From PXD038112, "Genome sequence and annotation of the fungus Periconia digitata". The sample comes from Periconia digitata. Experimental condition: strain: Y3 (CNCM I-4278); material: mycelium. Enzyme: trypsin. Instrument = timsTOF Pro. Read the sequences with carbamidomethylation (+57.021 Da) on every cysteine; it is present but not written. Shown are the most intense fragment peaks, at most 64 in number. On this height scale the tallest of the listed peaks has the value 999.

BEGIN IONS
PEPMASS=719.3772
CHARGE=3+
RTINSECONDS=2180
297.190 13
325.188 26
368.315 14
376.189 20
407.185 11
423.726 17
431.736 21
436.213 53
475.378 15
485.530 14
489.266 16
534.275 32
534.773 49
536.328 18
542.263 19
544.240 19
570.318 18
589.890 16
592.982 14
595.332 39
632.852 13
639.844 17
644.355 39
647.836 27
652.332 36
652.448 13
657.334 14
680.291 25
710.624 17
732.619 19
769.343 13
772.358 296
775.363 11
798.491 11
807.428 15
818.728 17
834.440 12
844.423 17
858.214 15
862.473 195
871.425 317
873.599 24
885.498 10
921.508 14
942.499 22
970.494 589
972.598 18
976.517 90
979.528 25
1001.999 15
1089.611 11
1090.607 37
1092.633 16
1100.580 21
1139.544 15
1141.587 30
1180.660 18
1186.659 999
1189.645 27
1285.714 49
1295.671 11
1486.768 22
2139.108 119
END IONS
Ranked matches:
  HYTAALDVVPLNPIYLSNR | 99%
Elemental formula: C99H154N26O28 | Precursor mass error: -15.2 ppm | Intensity explained: 75% | Backbone bonds with an ion: 11 of 18 | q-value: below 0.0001 | From protein: STI1 domain-containing protein (PDIGIT_LOCUS1198, A0A9W4XDS8) | Organism: Periconia digitata | Order not shown by the fragments: H1-A5, P13-I14, S17-R19
Assignments: 376.189 [y_3], 489.266 [y_4], 652.332 [y_5], 862.473 [y_7], 431.736 [y_7^2], 976.517 [y_8], 1089.611 [y_9], 1186.659 [y_10], 1285.714 [y_11], 544.240 [b_5], 657.334 [b_6], 772.358 [b_7], 871.425 [b_8], 436.213 [b_8^2], 970.494 [b_9], 534.275 [b_10^2], 647.836 [b_12^2], 834.440 [b_15^2], 1486.768 [b_14-18], 942.499 [a_9]